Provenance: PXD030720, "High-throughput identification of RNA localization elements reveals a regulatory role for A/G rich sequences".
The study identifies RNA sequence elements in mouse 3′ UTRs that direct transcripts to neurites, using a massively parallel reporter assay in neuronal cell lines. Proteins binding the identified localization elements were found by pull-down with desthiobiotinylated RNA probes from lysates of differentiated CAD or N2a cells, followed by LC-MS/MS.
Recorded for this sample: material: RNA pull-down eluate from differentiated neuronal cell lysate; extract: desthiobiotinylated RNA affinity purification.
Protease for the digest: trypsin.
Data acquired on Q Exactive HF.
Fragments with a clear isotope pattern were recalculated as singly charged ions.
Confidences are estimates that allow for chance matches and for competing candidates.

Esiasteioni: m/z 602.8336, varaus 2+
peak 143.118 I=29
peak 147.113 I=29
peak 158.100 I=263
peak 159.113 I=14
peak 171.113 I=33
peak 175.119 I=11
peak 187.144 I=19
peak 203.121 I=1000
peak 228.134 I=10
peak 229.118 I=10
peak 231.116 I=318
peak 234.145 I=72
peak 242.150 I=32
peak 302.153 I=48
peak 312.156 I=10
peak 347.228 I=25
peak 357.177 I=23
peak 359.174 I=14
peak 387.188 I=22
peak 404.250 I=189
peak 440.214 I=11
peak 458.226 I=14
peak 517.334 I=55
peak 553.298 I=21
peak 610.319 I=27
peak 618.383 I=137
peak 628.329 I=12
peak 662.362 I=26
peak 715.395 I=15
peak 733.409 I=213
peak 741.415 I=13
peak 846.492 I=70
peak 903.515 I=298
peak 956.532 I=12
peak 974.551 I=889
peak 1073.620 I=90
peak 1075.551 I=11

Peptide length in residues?
Residue count: 12.

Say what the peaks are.
internal VA-CO (143.118), y1 (147.113), internal VA (171.113), a2 (203.121), internal VAG (228.134), internal LD (229.118), b2 (231.116), y2 (234.145), internal AGL (242.150), b3 (302.153), y3 (347.228), internal AGLD (357.177), b4 (359.174), internal GLDT (387.188), y4 (404.250), y5 (517.334), y6 (618.383), y7-H2O (715.395), y7 (733.409), y8 (846.492), y9 (903.515), y10-H2O (956.532), y10 (974.551), y11 (1073.620)

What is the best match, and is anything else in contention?
- MVAGLDTIGLSK (confident, 99%)

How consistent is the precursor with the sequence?
The m/z calculates to 602.8339, so the error is -0.5 ppm.

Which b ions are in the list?
b2, b3 and b4.

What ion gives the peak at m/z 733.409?
That peak, m/z 733.409, is y7: the last 7 residues (DTIGLSK), charge 1+.